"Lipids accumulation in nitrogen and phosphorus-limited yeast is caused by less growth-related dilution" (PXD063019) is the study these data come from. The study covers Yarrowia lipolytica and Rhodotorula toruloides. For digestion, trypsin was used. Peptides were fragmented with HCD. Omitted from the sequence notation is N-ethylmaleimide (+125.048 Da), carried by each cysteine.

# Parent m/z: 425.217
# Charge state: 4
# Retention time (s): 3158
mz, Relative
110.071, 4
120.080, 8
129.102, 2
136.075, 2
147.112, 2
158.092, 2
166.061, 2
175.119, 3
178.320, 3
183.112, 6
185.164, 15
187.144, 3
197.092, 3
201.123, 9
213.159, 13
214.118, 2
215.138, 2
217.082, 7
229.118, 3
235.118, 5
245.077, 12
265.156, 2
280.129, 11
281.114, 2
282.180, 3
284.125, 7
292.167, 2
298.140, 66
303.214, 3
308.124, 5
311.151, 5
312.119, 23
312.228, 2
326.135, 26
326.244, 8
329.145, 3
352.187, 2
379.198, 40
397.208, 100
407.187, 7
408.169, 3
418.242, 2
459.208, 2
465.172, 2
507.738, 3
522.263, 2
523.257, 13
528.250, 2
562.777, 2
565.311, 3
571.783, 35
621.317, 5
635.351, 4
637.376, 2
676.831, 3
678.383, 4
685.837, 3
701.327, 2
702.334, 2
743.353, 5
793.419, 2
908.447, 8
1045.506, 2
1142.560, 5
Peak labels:
imm H	110.071
imm F	120.080
y1-H2O	129.102
y1	147.112
a2	185.164
int. LD-CO	201.123
b2	213.159
int. DE-CO	217.082
int. LD	229.118
int. PH	235.118
int. DE	245.077
y2	303.214
y3	418.242
int. PHDN[Deamidated]	465.172
y8++	523.257
y9-H2O++	562.777
y4	565.311
y9++	571.783
y10++	621.317
y11-H2O++	676.831
y11++	685.837
y12++	743.353
y6	793.419
y7	908.447
y8	1045.506
y9	1142.560
Hits:
  VLDEVPHDN[Deamidated]LFDRK	near certain
Mods: deamidation on N9; Monoisotopic mass: 1696.8420 Da; Bond coverage: 11 of 13; Neutral mass: 1696.839 Da; Order not shown by the fragments: V1-L2, N9-L10